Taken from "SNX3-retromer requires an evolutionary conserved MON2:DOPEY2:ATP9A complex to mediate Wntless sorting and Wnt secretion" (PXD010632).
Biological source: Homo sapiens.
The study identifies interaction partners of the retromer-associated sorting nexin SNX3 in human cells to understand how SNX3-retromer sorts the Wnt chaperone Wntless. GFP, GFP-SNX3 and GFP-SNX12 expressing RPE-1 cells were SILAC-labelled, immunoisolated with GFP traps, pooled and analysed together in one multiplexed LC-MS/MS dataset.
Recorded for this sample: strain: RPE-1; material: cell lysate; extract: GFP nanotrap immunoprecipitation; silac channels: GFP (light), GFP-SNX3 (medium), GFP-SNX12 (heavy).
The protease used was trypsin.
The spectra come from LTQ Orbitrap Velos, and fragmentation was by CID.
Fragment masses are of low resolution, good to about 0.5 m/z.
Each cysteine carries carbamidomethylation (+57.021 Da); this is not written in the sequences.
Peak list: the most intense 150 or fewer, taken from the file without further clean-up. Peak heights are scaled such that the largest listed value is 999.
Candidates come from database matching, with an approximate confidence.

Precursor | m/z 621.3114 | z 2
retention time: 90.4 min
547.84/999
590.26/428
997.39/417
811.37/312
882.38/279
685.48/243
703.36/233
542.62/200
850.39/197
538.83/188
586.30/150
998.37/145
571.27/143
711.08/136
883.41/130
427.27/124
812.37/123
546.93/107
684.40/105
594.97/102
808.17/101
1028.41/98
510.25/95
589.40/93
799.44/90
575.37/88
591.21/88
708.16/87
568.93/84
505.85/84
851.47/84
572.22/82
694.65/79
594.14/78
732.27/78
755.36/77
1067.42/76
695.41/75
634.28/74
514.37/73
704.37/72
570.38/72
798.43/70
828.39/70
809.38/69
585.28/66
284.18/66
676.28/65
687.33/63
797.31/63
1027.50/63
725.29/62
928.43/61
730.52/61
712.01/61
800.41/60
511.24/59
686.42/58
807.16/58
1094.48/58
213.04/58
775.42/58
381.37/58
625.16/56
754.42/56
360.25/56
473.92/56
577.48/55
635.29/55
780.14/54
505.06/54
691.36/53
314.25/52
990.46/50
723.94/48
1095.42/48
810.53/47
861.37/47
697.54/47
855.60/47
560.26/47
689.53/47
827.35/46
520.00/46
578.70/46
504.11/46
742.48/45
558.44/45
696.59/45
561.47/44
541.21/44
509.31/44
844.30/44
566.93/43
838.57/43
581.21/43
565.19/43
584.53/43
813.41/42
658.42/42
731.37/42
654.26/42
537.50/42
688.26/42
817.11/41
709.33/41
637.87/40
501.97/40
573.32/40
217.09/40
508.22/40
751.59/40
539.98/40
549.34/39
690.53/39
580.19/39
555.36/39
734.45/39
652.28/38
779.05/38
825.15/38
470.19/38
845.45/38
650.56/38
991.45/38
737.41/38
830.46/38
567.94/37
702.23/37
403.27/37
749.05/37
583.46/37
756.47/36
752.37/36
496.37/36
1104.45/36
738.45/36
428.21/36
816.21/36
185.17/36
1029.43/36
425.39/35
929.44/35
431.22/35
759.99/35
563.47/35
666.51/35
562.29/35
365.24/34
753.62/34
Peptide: FPDAGEDELLK(+8.01) 0.99
Chemical formula: C49[13C]6H84N10[15N]2O20; Calculated mass: 1240.6067 Da; Precursor mass error: +1.3 ppm; Intensity explained: 26%; Cleavages seen: 7 of 10; Taxon: Homo sapiens; Order taken from the database: E6-D7, L9-K11
Fragment annotation: 217.09 is a2; 381.37 is y3; 510.25 is y4; 538.83 is y10-H2O²⁺; 547.84 is y10²⁺; 732.27 is b7; 754.42 is y6; 811.37 is y7; 812.37 is y7 iso1; 882.38 is y8; 883.41 is y8 iso1; 997.39 is y9; 998.37 is y9 iso1; 1094.48 is y10; 1095.42 is y10 iso1